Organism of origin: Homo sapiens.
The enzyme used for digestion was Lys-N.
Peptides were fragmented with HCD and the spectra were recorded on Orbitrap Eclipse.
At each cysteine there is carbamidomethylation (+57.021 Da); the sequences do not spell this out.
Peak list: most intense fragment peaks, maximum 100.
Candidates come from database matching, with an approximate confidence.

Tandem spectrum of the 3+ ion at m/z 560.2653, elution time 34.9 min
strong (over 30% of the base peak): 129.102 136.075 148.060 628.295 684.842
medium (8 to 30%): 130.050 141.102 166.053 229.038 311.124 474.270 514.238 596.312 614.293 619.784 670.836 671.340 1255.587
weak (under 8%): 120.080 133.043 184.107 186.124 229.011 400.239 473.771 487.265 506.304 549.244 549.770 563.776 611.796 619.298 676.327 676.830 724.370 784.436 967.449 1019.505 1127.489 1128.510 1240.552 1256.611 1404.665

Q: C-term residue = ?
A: It is glutamate (E).

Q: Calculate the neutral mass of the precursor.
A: 1677.774 Da; that is (m/z − 1.00728) times 3.

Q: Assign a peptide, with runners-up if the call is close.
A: KCNEQPNRVEIYE
P(correct): 99%

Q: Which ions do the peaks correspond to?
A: y1-H2O 130.050; immonium C(cam) 133.043; immonium Y 136.075; y1 148.060; y2 311.124; b8++ 514.238; b9++ 563.776; int(PNRVE) 596.312; b10-H2O++ 619.298; b10-NH3++ 619.784; b10++ 628.295; b11-NH3++ 676.327; b11-NH3++ 13C 676.830; b11++ 684.842; y8 1019.505; b10 1255.587

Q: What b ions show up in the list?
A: b8, b9, b10 and b11.

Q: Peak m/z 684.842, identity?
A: That's b11++ at m/z 684.842, in other words the first 11 residues (KCNEQPNRVEI), charge 2+.